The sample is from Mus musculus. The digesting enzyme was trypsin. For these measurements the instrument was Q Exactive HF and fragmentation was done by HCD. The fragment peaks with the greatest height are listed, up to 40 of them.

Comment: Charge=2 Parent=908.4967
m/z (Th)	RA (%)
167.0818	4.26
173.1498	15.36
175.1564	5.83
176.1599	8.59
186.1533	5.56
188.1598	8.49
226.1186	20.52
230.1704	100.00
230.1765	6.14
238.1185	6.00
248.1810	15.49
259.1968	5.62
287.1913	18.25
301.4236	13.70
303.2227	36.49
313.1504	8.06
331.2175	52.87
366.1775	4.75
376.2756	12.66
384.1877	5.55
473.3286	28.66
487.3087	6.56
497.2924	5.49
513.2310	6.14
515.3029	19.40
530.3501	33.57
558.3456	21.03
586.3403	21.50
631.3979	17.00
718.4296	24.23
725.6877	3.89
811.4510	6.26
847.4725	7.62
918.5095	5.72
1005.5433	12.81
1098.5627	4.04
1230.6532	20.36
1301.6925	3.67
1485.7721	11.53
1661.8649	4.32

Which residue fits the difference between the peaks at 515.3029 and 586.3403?
A difference of 71.0374 is observed; it matches alanine (A), residue mass 71.0371.

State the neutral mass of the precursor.
1814.979 Da, the result of (m/z minus 1.00728) times 2.

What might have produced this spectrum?
(tmt)-TPSAPQSAESTGPK(tmt) (very high)

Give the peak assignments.
internal PQ at 226.1186 | cleaved tag at 230.1704 | a1 at 303.2227 | internal PQS at 313.1504 | b1 at 331.2175 | y1 at 376.2756 | internal SAPQ at 384.1877 | y2 at 473.3286 | a3 at 487.3087 | b3-H2O at 497.2924 | internal PQSAE at 513.2310 | b3 at 515.3029 | y3 at 530.3501 | a4 at 558.3456 | b4 at 586.3403 | y4 at 631.3979 | y5 at 718.4296 | b6 at 811.4510 | y6 at 847.4725 | y7 at 918.5095 | y8 at 1005.5433 | b9 at 1098.5627 | y10 at 1230.6532 | y11 at 1301.6925 | y13 at 1485.7721

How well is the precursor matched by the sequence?
The m/z calculates to 908.4963, so the error is +0.5 ppm.

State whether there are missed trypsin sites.
Zero missed sites.

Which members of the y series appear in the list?
y1, y2, y3, y4, y5, y6, y7, y8, y10, y11 and y13.

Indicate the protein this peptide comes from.
480-kDa ankyrinG (Ank3, W6PPR4), residues 2127 to 2140.